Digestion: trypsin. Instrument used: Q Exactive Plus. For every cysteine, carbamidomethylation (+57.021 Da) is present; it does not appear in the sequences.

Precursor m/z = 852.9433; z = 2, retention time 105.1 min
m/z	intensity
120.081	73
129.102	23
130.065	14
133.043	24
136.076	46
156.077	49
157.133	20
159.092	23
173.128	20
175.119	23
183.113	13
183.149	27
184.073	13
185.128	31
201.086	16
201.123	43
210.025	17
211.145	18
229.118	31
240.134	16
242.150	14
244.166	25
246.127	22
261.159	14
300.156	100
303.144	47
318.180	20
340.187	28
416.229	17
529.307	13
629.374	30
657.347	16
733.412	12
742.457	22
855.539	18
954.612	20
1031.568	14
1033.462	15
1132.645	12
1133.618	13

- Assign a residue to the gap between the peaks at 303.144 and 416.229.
  Subtraction gives 113.085, which matches the residue mass of leucine or isoleucine (L/I) (113.084).

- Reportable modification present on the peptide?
  No, nothing to report.

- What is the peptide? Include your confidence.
  LADLCTGLQGFLIFH
Match probability: 99%

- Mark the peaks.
  156.077 = y1; 303.144 = y2; 416.229 = y3; 1031.568 = y9; 185.128 = b2; 300.156 = b3; 157.133 = a2; 318.180 = internal GFL; 120.081 = imm(F); 133.043 = imm(C(cam))

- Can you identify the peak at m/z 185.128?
  The peak at m/z 185.128 comes from b2, that is, the first 2 residues (LA), charge 1+.

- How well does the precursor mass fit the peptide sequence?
  The theoretical value, m/z 852.9425, yields a relative error of +0.9 ppm.